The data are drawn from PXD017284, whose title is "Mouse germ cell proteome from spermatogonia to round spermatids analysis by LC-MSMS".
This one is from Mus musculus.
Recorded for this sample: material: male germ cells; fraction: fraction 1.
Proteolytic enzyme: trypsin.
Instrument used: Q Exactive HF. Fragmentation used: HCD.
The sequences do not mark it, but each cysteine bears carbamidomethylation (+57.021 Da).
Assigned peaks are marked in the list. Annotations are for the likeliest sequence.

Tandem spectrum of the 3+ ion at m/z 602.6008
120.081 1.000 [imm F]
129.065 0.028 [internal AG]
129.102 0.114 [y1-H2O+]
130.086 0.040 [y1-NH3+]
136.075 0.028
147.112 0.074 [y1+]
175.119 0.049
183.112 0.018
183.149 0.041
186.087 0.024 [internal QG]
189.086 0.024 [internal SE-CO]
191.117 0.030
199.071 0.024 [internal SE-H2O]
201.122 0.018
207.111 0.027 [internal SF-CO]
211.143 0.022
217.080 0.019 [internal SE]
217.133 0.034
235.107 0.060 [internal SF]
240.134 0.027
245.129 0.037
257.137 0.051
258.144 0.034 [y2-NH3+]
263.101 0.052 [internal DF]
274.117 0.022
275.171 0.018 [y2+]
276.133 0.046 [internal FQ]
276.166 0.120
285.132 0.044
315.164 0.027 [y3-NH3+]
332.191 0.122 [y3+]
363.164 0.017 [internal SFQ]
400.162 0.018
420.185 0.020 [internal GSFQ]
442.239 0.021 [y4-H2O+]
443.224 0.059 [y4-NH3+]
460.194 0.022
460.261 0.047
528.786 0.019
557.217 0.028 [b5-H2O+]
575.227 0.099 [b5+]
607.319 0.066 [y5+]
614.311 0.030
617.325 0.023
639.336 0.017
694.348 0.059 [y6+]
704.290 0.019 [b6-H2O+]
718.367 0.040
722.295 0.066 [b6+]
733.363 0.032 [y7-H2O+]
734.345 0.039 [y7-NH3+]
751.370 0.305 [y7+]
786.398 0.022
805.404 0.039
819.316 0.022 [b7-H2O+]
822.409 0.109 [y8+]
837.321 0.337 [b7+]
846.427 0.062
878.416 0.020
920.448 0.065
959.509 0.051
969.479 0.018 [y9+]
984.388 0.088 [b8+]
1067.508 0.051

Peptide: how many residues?
It has 16 residues.

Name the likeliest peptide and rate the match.
KSEDDFDFAGSFQGQK - secure

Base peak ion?
For m/z 120.081, the assignment is imm F: the immonium ion of phenylalanine.

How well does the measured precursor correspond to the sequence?
Against the calculated m/z of 602.6041, the error is -5.4 ppm.

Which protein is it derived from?
CCAAT/enhancer-binding protein zeta (Cebpz, P53569), residues 948 to 963.